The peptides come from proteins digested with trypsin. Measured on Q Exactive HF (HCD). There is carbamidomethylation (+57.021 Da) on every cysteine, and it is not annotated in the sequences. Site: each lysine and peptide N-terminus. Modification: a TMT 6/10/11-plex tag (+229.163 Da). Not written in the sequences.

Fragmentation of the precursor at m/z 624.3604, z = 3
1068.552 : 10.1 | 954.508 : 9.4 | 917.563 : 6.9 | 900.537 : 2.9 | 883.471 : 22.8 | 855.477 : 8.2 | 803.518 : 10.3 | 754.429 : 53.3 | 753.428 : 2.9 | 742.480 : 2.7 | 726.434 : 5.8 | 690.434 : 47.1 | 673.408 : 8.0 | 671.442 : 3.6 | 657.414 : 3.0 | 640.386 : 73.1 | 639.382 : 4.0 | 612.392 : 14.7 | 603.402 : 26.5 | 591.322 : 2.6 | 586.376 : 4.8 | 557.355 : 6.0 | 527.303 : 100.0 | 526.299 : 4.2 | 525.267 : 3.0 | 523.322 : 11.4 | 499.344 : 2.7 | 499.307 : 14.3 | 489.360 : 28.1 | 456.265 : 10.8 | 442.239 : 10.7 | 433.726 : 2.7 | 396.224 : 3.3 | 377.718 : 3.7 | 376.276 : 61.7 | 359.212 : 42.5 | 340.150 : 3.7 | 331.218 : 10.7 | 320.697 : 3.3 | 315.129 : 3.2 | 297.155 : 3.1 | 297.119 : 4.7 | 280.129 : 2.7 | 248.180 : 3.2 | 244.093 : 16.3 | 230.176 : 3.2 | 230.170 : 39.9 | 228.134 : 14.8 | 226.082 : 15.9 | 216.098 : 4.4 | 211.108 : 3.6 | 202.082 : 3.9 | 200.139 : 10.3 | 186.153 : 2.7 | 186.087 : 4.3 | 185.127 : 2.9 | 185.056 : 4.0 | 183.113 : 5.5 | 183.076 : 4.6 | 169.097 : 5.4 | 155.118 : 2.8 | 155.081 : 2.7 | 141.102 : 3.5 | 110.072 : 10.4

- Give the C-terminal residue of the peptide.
  K (lysine).

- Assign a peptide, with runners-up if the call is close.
  EPALNEANLSNLK, 0.99

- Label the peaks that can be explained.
  - b(3)+, 527.303
- b(4)+, 640.386
- y(1)+, 376.276
- b(5)+, 754.429
- y(4)+, 690.434
- b(1)+, 359.212
- whole tag, 230.170
- y(2)+, 489.360
- y(3)+, 603.402
- b(6)+, 883.471
- internal NE, 244.093
- internal NE-H2O, 226.082
- internal LN, 228.134
- a(4)+, 612.392
- a(3)+, 499.307
- b(2)+, 456.265
- a(1)+, 331.218
- internal LN-CO, 200.139
- y(5)+, 803.518
- b(8)+, 1068.552
- b(7)+, 954.508
- a(6)+, 855.477
- y(4)-NH3+, 673.408
- y(6)+, 917.563
- a(5)+, 726.434
- internal PA, 169.097
- y(3)-NH3+, 586.376
- internal NEA-H2O, 297.119
- internal NE-CO, 216.098
- internal AN, 186.087
- internal SN, 202.082
- internal PA-CO, 141.102
- internal PALN, 396.224
- internal NEA, 315.129
- internal PALNE, 525.267
- y(6)-NH3+, 900.537
- internal AL, 185.127

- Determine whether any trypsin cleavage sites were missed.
  The peptide contains none.